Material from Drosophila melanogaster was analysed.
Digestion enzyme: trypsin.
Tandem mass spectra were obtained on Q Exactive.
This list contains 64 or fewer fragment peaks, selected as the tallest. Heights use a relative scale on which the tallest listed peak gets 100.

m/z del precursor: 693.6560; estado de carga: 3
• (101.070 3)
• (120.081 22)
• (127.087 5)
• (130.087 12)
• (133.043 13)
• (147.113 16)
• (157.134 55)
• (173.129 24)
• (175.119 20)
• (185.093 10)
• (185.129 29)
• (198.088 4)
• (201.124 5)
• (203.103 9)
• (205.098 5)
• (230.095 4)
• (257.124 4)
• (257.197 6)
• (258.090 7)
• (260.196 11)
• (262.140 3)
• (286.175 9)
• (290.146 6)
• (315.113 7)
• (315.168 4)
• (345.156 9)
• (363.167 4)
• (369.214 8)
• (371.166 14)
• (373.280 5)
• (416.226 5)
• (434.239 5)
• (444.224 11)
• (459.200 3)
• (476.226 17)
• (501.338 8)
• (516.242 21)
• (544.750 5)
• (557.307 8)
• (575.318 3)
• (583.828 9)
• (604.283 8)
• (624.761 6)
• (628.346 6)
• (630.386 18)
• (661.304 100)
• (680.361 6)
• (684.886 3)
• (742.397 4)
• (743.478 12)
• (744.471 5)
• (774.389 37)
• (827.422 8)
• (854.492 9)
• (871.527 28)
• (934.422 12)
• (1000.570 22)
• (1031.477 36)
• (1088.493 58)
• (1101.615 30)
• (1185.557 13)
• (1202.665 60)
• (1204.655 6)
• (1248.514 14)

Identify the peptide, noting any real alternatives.
FGGTVLANAC[+57.0215]GPC[+57.0215]IGQWDR (very strong, 99%)

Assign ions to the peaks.
101.07 imm(Q); 120.08 imm(F); 133.04 imm(C(cam)); 173.13 int(TV-28); 175.12 y1; 201.12 int(TV); 205.10 b2; 230.10 int(PC[+57.0215]-28); 257.12 int(ANA); 258.09 int(PC[+57.0215]); 290.15 y2; 315.11 int(C[+57.0215]GP); 315.17 int(GGTV); 345.16 b4-18; 363.17 b4; 444.22 b5-18; 459.20 y3-17; 476.23 y3; 516.24 y8^2+; 544.75 y9^2+; 557.31 b6-18; 575.32 b6; 604.28 y4; 624.76 y10^2+; 628.35 b7-18; 661.30 y5; 742.40 b8-18; 774.39 y6; 934.42 y7; 1031.48 y8; 1088.49 y9; 1248.51 y10
Probable second peptide in the scan: AITTEQLEQILK/2 at m/z 693.90, with 147.11 y1; 185.13 b2; 260.20 y2; 286.18 b3; 373.28 y3; 501.34 y4; 630.39 y5; 871.53 y7; 1000.57 y8; 1101.62 y9; 1202.67 y10